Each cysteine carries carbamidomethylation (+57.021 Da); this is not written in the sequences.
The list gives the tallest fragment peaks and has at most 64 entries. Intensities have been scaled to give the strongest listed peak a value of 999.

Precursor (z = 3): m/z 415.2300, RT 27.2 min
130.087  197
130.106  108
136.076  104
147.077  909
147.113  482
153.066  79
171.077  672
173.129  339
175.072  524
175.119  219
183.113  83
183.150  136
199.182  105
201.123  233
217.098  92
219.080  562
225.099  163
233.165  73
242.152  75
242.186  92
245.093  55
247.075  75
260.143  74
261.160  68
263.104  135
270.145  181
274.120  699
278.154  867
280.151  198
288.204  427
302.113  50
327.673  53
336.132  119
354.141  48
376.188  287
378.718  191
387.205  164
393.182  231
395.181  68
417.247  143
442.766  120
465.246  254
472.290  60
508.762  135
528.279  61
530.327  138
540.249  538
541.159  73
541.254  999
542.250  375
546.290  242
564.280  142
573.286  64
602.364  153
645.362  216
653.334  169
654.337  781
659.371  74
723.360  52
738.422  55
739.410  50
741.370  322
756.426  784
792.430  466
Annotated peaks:
175.119: y1
219.080: a2
247.075: b2
288.204: y2
378.718: y6²⁺
417.247: y3
442.766: y7²⁺
528.279: y4-H2O
546.290: y4
659.371: y5
738.422: y6-H2O
756.426: y6
ID: DMIKPIEEIR [0.99]
Calculated mass: 1242.6642 Da
Error: +3.2 ppm
Bond coverage: 8 of 9

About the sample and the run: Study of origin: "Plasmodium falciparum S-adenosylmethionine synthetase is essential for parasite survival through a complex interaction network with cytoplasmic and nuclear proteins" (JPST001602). Protease used: trypsin. The fragmentation method was HCD.